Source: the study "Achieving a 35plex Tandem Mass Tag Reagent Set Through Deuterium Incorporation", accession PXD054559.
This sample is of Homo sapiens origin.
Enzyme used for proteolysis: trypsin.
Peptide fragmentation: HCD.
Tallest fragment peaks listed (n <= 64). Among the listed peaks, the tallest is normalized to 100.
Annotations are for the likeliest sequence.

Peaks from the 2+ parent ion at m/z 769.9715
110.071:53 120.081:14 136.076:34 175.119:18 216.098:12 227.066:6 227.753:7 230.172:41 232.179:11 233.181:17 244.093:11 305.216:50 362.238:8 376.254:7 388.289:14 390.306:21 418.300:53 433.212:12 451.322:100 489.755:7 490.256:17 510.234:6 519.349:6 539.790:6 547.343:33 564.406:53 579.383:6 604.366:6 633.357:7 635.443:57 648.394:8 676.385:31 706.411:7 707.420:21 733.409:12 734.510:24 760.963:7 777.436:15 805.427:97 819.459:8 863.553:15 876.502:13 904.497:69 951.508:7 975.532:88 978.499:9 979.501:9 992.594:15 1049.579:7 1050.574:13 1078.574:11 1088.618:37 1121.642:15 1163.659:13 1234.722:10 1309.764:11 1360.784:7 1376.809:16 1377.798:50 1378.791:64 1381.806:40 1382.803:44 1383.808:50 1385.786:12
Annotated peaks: y1 +K(+304.21) at 451.322; y2 +L at 564.406; y3 +A at 635.443; y4 +V at 734.510; y5 +E at 863.553; y6 +E at 992.594; y7 +E at 1121.642; b1 +(+304.21)-L at 418.300; b2 +E at 547.343; b3 +E at 676.385; b4 +E at 805.427; b5 +V at 904.497; b6 +A at 975.532; b7 +L at 1088.618; a1 at 390.306; a2 at 519.349; a3 at 648.394; a4 at 777.436; a5 at 876.502; precursor-H2O++ at 760.963; intact tag at 305.216
ID: (+304.21)-LEEEVALK(+304.21) (99%)
Modifications: a TMTpro tag on the N-terminus and a TMTpro tag on K8; Elemental formula: C57[13C]14H121N11[15N]4O21; Theoretical neutral mass: 1537.9213 Da; Matched intensity: 52%; Bond coverage: 7 of 7; Organism: Homo sapiens